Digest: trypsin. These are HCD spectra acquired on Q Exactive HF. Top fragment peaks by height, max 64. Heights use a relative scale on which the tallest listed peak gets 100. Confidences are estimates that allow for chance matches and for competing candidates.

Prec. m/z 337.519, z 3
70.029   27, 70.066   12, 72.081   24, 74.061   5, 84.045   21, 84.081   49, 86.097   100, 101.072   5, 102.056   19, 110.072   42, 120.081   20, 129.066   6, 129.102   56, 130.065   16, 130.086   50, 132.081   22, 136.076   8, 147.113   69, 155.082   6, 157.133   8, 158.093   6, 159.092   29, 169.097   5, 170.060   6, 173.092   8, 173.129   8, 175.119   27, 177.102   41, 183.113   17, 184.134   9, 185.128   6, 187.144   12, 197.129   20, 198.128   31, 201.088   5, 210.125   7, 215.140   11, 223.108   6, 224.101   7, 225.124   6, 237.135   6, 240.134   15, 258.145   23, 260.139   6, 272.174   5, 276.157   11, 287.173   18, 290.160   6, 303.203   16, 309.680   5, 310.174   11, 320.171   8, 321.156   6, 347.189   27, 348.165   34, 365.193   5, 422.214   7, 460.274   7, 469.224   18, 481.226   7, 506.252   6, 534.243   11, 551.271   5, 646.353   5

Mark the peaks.
147.11  y1
74.06  y1(2+)
276.16  y2
347.19  y3
460.27  y4
646.35  y5
365.19  b3
551.27  b4
129.10  y1-H2O
130.09  y1-NH3
258.15  y2-H2O
130.07  y2-NH3(2+)
210.13  b2-H2O
348.17  b3-NH3
534.24  b4-NH3
101.07  a1
157.13  int. LA-CO
173.09  int. AE-CO
185.13  int. LA
201.09  int. AE
237.14  int. VH
72.08  V immonium
84.05  E-H2O immonium
84.08  K-NH3 immonium
86.10  L/I immonium
102.06  E immonium
110.07  H immonium
159.09  W immonium

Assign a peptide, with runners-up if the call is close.
QVHWLAEK (99%)

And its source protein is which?
Phosphoethanolamine N-methyltransferase 1 (pmt-1, Q23552, Caenorhabditis elegans), residues 239 to 246.

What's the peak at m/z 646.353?
What appears at m/z 646.353 is y5, namely the last 5 residues (WLAEK), charge 1+.

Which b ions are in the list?
b3 and b4.